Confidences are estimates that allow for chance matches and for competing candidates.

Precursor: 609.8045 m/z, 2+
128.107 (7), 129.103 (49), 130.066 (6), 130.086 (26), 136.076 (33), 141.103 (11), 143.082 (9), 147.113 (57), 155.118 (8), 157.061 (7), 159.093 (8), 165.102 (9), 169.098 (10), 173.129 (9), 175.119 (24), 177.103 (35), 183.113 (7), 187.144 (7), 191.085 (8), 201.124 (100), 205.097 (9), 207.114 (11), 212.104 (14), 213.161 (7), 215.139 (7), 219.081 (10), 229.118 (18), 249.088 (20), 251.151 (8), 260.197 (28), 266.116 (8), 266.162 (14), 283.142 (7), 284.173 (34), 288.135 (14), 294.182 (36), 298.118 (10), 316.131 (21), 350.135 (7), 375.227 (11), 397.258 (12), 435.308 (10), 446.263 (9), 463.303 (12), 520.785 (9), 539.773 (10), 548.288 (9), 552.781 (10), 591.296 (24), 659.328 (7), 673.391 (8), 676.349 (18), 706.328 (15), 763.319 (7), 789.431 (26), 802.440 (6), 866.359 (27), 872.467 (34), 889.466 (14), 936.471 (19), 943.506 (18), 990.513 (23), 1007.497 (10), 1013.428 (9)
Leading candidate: NPAM(ox)LQELMR
Match confidence: fairly confident, 90%
Theoretical neutral mass: 1217.5897 Da
Intensity explained: 20%
Bond coverage: 7 of 9
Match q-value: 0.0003
Protein: Ubiquilin-4 (101740241, A0A8R1WLY9)
Species: Bombyx mori
Residues the ladder does not order: E7-M9
Ion assignments:
872.467 → y7-CH4SO
789.431 → y6
175.119 → y1
936.471 → y7
943.506 → y8-CH4SO
676.349 → y5
212.104 → b2
1007.497 → y8
552.781 → y9++
520.785 → y9-CH4SO++
548.288 → y4
266.116 → b3-NH3
283.142 → b3
659.328 → y5-NH3

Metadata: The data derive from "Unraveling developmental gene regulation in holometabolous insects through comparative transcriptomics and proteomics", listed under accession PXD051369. This one is from Bombyx mori. Experimental condition: material: whole animal; time: pupa, day 3 post-pupation; stage: pupa. The proteins were cleaved with trypsin. Measured on Orbitrap Exploris 480 (HCD).